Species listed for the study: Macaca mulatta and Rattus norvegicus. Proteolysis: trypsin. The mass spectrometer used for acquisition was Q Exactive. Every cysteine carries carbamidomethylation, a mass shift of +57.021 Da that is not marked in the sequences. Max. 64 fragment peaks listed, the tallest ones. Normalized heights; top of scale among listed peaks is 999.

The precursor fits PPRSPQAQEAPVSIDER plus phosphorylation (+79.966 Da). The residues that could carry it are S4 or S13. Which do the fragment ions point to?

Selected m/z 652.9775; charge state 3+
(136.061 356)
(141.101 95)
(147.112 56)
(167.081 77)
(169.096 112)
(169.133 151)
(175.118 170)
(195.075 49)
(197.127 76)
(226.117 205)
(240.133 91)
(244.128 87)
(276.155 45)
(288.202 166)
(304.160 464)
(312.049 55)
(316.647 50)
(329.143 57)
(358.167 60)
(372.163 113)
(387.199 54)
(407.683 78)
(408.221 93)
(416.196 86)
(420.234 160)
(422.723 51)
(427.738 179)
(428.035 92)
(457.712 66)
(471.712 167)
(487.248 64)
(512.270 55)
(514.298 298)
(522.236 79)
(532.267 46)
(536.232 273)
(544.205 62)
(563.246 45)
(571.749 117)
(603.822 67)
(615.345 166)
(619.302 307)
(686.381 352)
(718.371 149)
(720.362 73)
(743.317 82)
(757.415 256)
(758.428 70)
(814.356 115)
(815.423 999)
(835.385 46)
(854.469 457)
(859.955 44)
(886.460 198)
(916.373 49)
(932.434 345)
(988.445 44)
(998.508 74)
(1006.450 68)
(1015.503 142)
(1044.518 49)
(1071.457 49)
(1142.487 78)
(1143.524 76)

The peptide is PPRS(ph)PQAQEAPVSIDER; the site is S4. The signal assigned to b9²⁺ at 536.232, y5 at 619.302 and y7 at 815.423 is compatible with S4 and not with S13.

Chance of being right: 0.99
Annotation:
y7: 815.423
y2: 304.160
y5: 619.302
b9²⁺: 536.232
int(PQ): 226.117
y8: 886.460
y1: 175.118
b8²⁺: 471.712
b4-H3PO4: 420.234
int(PV-CO): 169.133
y6: 718.371
y9: 1015.503
b10²⁺: 571.749
b7: 814.356
b6²⁺: 372.163
int(AP): 169.096
int(AP-CO): 141.101
b6: 743.317
b10: 1142.487
b7²⁺: 407.683
int(PV): 197.127
y13²⁺: 720.362
b9-H3PO4²⁺: 487.248
int(AQE): 329.143
int(PVSID): 512.270
b8-H3PO4²⁺: 422.723
b9: 1071.457
b10-H3PO4: 1044.518
y4: 532.267